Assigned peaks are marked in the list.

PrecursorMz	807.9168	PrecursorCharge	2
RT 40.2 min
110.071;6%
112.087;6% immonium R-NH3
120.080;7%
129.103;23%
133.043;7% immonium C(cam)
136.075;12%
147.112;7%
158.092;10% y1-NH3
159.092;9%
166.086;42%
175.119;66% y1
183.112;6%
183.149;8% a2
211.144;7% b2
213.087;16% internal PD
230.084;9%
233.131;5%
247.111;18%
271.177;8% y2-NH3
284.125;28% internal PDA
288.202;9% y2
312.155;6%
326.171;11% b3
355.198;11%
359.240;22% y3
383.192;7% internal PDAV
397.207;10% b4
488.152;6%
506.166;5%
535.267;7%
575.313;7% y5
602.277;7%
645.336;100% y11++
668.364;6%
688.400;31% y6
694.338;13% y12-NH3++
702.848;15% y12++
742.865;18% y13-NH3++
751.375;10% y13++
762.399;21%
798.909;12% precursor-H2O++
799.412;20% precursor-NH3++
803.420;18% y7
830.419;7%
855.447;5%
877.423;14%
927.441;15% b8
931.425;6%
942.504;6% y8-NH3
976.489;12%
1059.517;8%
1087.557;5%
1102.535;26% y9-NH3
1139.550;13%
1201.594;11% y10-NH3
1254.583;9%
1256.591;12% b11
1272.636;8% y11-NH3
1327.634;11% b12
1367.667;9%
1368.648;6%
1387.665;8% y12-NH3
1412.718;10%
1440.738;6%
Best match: LPDAVC(cam)RDLSEALR
Est. probability: 99%
Modifications: carbamidomethylation on C6 | Explained intensity: 63% | Bond coverage: 10 of 13

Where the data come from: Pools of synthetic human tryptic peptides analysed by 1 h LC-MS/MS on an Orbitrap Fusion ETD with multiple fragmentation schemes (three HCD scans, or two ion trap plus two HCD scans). Sample details: run type: standard. Which fragmentation method? HCD. The sample consists of synthetic peptides.